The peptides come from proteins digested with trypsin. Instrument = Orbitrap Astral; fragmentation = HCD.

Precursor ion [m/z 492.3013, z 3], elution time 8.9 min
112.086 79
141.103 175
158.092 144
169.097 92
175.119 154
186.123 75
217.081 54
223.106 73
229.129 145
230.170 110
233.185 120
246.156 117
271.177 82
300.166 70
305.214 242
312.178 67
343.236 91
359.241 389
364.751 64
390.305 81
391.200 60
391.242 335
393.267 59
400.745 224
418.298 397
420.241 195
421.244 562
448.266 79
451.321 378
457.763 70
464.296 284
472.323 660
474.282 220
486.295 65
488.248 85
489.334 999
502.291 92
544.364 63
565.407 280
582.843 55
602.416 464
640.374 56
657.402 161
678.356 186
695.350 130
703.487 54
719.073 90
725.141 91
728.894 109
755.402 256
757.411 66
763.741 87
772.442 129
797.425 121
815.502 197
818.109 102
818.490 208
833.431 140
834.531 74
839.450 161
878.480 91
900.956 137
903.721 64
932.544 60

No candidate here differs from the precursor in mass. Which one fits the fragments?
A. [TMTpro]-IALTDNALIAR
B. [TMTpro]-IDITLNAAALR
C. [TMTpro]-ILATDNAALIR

Pick A, [TMTpro]-IALTDNALIAR. Count the b and y ions that match: 10 for A, 3 for B and 8 for C.

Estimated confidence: 0.99
Fragment ions:
- immonium R-NH3, 112.086
- y1-NH3, 158.092
- y1, 175.119
- int(TD), 217.081
- y2-NH3, 229.129
- y2, 246.156
- whole tag, 305.214
- y3, 359.241
- a1, 390.305
- b1, 418.298
- y4, 472.323
- precursor-H2O+++, 486.295
- b2, 489.334
- b3, 602.416
- y6-NH3, 640.374
- y6, 657.402
- y7-NH3, 755.402
- b5, 818.490
- b6, 932.544